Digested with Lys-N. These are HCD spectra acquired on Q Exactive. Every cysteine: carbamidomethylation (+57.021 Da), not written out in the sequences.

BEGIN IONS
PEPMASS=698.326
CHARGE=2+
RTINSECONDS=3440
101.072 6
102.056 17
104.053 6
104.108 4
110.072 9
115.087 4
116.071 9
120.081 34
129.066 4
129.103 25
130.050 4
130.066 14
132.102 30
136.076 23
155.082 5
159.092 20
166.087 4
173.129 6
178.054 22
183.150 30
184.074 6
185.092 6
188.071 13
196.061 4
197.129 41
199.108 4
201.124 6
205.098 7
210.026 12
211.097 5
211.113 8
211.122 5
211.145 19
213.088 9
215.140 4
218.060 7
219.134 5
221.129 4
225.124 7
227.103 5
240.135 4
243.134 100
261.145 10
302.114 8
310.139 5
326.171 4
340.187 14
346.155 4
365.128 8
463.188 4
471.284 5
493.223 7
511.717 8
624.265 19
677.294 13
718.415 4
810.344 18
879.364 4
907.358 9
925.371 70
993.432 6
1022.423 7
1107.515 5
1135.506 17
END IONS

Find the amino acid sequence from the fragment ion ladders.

Precursor m/z 698.326 at 2+ works out to 1394.637 Da neutral mass.

Take water plus a proton (19.018) as the start and read the y series from the C-terminus:
y1 132.102: +113.084 = L/I
y2 261.145: +129.043 = E
y4 471.284: +210.139 = possibly L/I + P
Last y ion to MH+: 924.36 = a stretch of undetermined residues

b series, N-terminal residue first, counted from a proton (1.007):
b? 346.155: +345.148 = a stretch of undetermined residues
b? 493.223: +147.068 = F
b? 624.265: +131.042 = M
b? 810.344: +186.079 = W
b? 925.371: +115.027 = D
b? 1022.423: +97.052 = P
b? 1135.506: +113.083 = L/I
What remains between the final b ion and the whole peptide (MH+, less water)? 242.13 = possibly E + L/I, or K + N

So far the sequence reads {345.148}FMWDPLEL, with masses in place of the unread parts. L is written for L/I.

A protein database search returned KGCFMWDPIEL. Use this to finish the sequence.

345.148 = KGC[Carbamidomethyl] (calculated 345.147)
Calculated mass 1394.636 Da; observed 1394.637 Da.

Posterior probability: 99%
Annotation: 132.102 y1+ | 261.145 y2+ | 471.284 y4+ | 346.155 b3+ | 493.223 b4+ | 624.265 b5+ | 810.344 b6+ | 925.371 b7+ | 463.188 b7++ | 1022.423 b8+ | 511.717 b8++ | 1135.506 b9+ | 243.134 y2-H2O+ | 907.358 b7-H2O+ | 1107.515 a9+ | 183.150 internal PI-CO | 185.092 internal DP-CO | 211.145 internal PI | 213.088 internal DP | 218.060 internal GC | 302.114 internal WD | 326.171 internal DPI | 340.187 internal PIE | 365.128 internal GCF | 102.056 imm. E | 104.053 imm. M | 120.081 imm. F | 159.092 imm. W